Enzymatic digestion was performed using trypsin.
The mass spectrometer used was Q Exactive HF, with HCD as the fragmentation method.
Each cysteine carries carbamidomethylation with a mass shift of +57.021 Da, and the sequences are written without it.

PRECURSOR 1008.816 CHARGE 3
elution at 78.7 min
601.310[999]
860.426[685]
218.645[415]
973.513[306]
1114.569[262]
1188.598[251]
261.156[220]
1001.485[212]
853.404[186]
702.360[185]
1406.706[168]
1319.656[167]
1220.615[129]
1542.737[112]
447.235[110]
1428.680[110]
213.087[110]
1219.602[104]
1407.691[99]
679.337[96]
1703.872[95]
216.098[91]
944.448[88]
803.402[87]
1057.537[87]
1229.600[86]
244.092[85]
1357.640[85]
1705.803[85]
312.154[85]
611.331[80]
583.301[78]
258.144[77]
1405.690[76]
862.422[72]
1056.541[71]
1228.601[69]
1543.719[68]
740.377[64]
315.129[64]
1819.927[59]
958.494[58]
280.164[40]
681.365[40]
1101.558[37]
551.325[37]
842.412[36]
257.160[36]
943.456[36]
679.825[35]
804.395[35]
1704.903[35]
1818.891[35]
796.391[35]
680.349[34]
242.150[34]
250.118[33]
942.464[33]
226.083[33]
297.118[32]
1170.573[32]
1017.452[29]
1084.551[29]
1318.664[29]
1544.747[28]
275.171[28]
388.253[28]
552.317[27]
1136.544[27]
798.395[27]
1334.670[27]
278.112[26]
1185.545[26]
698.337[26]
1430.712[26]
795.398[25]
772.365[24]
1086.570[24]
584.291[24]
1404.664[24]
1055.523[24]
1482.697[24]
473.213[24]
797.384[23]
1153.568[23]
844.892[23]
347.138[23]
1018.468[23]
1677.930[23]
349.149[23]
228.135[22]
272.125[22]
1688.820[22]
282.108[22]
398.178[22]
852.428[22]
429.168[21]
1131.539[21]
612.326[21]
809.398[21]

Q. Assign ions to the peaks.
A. y(3) 261.156; y(4) 447.235; y(6) 601.310; y(7) 702.360; y(8) 803.402; y(9) 860.426; y(10) 973.513; y(11) 1101.558; y(12) 1188.598; y(13) 1319.656; y(14) 1482.697; b(6) 611.331; b(7) 740.377; b(9) 1001.485; b(10) 1114.569; b(11) 1228.601; b(12) 1357.640; b(12)(2+) 679.337; b(13) 1428.680; b(14) 1542.737; b(15) 1705.803; b(15)(2+) 853.404; y(6)-NH3 584.291; y(9)-H2O 842.412; y(11)-NH3 1084.551; y(12)-H2O 1170.573; b(15)-NH3(2+) 844.892; b(18)-H2O(2+) 1017.452; a(10) 1086.570; internal SQ 216.098; internal EN-H2O 226.083; internal IN 228.135; internal QI 242.150; internal EN 244.092; internal NY-CO 250.118; internal NY 278.112; internal NEA-H2O 297.118; internal NEA 315.129; internal MSQ 347.138; internal ANY 349.149; b(11) M+1 1229.600

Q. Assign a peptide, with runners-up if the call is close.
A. GVFHGLENFINEANYMSQIGTTPGWGGK
Estimated confidence: 0.99

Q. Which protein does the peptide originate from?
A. Glutamate dehydrogenase, mitochondrial (Gdh, P54385), residues 266 to 293.

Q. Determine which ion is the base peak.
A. The peak at m/z 601.310 belongs to y(6), i.e. the last 6 residues (PGWGGK), charge 1+.

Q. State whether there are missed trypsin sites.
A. No.

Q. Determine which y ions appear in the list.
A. y3, y4, y6, y7, y8, y9, y10, y11, y12, y13 and y14.